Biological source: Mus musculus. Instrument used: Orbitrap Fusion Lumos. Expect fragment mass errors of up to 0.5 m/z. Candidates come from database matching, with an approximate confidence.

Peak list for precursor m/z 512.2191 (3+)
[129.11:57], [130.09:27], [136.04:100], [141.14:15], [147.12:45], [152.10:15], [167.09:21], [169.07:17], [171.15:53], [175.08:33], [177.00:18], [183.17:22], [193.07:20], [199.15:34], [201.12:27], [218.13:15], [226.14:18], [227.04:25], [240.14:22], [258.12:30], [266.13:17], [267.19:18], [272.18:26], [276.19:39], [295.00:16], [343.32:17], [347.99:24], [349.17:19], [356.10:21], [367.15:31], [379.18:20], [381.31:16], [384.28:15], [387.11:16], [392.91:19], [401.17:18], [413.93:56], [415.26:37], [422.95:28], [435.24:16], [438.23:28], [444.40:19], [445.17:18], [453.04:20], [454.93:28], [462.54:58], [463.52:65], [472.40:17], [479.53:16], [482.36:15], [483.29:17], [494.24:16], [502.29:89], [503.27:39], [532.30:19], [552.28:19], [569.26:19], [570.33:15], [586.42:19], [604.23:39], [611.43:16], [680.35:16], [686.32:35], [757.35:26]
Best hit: TPPAANQAS[+79.9663]DPEEK - 99%
Formula: C60H96N17O28P
Error: +0.4 ppm
Intensity explained: 31%
Bonds covered: 8 of 13
Taxon: Mus musculus
Stretches of unproven order: T1-P2, P3-A4, A8-D10, P11-E12
Peak assignments: 129.11 y1-H2O | 147.12 y1 | 171.15 a2 | 199.15 b2 | 258.12 y2-H2O | 276.19 y2 | 367.15 b4 | 438.23 b5 | 502.29 y4 | 503.27 y4 isotope | 552.28 b6 | 680.35 b7 | 686.32 y6-H3PO4 | 757.35 y7-H3PO4